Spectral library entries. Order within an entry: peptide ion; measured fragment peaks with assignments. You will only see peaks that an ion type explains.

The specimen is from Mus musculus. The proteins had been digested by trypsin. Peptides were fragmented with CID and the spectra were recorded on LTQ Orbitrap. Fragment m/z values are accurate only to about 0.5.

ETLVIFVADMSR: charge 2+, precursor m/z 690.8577
326.2; 85 b3-H2O
393.3; 92 y3
425.4; 233 b4-H2O
426.4; 80 b4-H2O M+1
443.4; 204 b4
508.2; 513 y4
509.3; 73 y4 M+1
538.4; 428 b5-H2O
539.3; 69 b5-H2O M+1
556.4; 213 b5
579.3; 498 y5
580.3; 96 y5 M+1
626.6; 107 y11²⁺
678.5; 459 y6
681.9; 380 p-H2O²⁺
703.3; 79 b6
784.6; 136 b7-H2O
802.6; 180 b7
808.3; 72 y7-NH3
825.5; 999 y7
826.6; 400 y7 M+1
855.7; 153 b8-H2O
873.7; 230 b8
874.7; 100 b8 M+1
938.6; 758 y8
939.6; 305 y8 M+1
988.7; 98 b9
1037.7; 160 y9
1038.6; 77 y9 M+1
1119.7; 92 b10
Conf.: very high